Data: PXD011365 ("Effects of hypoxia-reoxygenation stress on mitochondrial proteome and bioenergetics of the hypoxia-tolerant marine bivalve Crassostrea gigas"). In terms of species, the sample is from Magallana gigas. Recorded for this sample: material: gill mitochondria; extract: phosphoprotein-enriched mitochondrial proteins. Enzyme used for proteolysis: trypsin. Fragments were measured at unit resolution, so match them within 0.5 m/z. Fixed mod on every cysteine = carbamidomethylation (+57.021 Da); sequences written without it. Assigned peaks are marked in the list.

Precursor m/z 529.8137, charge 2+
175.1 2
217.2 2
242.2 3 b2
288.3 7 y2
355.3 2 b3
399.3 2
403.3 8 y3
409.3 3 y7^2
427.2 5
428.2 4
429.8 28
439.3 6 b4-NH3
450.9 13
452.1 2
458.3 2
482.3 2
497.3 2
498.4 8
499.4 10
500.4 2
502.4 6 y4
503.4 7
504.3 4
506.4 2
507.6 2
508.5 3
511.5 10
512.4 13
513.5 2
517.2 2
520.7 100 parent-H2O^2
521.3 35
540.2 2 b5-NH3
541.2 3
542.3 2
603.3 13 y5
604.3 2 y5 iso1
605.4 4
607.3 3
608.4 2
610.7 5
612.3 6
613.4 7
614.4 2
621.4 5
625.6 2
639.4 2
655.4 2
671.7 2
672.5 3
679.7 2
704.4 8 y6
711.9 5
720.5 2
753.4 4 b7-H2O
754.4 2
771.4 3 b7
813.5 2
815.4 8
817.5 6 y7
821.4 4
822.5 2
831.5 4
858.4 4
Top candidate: QLLTTVDLR (confidence 0.99)
Precursor mass error: -0.3 ppm
Explained intensity: 41%
Bond coverage: 6 of 8
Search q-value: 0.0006
Order not shown by the fragments: Q1-L2, L8-R9